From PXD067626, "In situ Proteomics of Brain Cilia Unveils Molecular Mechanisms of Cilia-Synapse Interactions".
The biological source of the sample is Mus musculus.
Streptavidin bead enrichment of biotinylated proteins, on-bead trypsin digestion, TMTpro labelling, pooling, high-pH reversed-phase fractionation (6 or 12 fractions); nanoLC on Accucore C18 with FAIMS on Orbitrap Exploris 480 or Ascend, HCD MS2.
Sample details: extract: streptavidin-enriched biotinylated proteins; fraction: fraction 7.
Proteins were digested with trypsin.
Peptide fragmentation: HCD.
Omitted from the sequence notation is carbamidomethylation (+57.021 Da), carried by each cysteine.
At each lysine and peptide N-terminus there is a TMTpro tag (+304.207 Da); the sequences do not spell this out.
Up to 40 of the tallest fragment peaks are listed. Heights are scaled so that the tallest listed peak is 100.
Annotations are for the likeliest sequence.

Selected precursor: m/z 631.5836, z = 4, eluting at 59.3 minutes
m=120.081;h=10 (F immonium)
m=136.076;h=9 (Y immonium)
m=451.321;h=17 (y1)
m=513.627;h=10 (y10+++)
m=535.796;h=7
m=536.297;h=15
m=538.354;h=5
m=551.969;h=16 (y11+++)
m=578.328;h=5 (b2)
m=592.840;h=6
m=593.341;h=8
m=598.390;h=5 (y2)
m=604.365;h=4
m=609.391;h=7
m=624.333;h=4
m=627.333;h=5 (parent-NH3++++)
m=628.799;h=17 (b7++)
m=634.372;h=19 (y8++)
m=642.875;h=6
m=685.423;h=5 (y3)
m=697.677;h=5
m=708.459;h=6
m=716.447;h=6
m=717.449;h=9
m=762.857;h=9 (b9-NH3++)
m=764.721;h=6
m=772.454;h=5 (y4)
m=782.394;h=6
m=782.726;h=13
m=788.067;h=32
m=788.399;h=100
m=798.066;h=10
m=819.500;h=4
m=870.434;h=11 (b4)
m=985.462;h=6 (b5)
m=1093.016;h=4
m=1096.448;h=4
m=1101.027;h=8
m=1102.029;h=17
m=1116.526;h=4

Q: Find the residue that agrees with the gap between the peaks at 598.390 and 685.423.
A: Measured gap 87.033 versus residue mass 87.032: a match to serine (S).

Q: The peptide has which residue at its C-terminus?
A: Lysine (K).

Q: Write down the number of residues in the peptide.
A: A total of 15 residues.

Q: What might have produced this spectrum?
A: WSYEDRDERPLSSFK (near certain, 99%)

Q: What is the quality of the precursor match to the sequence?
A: With a calculated m/z of 631.5835, the error comes to +0.1 ppm.

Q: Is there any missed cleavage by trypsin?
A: Yes: after R6 (1 in all).

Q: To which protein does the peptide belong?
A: MMS19 nucleotide excision repair protein homolog (Mms19, Q9D071), residues 428 to 442.